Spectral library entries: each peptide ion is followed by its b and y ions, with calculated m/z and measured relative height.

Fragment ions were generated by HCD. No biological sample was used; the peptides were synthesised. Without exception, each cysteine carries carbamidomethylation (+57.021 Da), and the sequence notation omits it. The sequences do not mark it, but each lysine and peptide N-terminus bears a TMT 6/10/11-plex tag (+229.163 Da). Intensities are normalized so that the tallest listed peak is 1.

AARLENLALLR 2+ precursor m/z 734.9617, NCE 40
175.119 | 1.000 <y1>
288.203 | 0.080 <y2>
301.207 | 0.140 <b1>
372.244 | 0.070 <b2>
401.287 | 0.030 <y3>
442.761 | 0.130 <b6(2+)>
472.324 | 0.060 <y4>
499.303 | 0.210 <b7(2+)>
528.346 | 0.090 <b3>
534.822 | 0.630 <b8(2+)>
584.862 | 0.030 <y10(2+)>
591.364 | 0.420 <b9(2+)>
647.906 | 0.200 <b10(2+)>
699.451 | 0.120 <y6>
770.472 | 0.080 <b5>
828.494 | 0.070 <y7>
884.515 | 0.050 <b6>
941.578 | 0.130 <y8>
997.599 | 0.050 <b7>
1068.636 | 0.190 <b8>
1181.720 | 0.120 <b9>

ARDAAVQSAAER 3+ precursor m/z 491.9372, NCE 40
175.119 | 1.000 <y1>
229.158 | 0.097 <b2(2+)>
286.671 | 0.403 <b3(2+)>
322.190 | 0.242 <b4(2+)>
357.708 | 0.161 <b5(2+)>
375.199 | 0.097 <y3>
407.243 | 0.210 <b6(2+)>
446.236 | 0.242 <y4>
471.272 | 0.323 <b7(2+)>
514.788 | 0.323 <b8(2+)>
533.268 | 0.516 <y5>
550.307 | 0.194 <b9(2+)>
585.825 | 0.081 <b10(2+)>
650.346 | 0.145 <b11(2+)>
661.326 | 0.468 <y6>
760.395 | 0.113 <y7>
813.478 | 0.097 <b6>
831.432 | 0.081 <y8>
1017.496 | 0.081 <y10>

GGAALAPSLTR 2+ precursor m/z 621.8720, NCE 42
175.119 | 0.860 <y1>
276.167 | 0.100 <y2>
287.192 | 0.110 <b1>
344.213 | 0.150 <b2>
389.251 | 0.050 <y3>
415.250 | 0.330 <b3>
486.287 | 0.990 <b4>
573.336 | 0.240 <y5>
599.371 | 1.000 <b5>
644.373 | 0.100 <y6>
670.409 | 0.840 <b6>
757.457 | 0.100 <y7>
767.461 | 0.040 <b7>
828.494 | 0.050 <y8>
854.493 | 0.110 <b8>
899.531 | 0.040 <y9>
956.552 | 0.030 <y10>

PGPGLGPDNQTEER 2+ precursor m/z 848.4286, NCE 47
175.119 | 1.000 <y1>
304.162 | 0.670 <y2>
327.223 | 0.070 <b1>
384.244 | 0.570 <b2>
433.204 | 0.090 <y3>
481.297 | 0.050 <b3>
534.252 | 0.080 <y4>
538.319 | 0.520 <b4>
651.403 | 0.230 <b5>
708.424 | 0.280 <b6>
776.353 | 0.430 <y6>
891.380 | 0.020 <y7>
920.504 | 0.080 <b8>
988.433 | 0.030 <y8>
1034.547 | 0.040 <b9>
1045.454 | 0.040 <y9>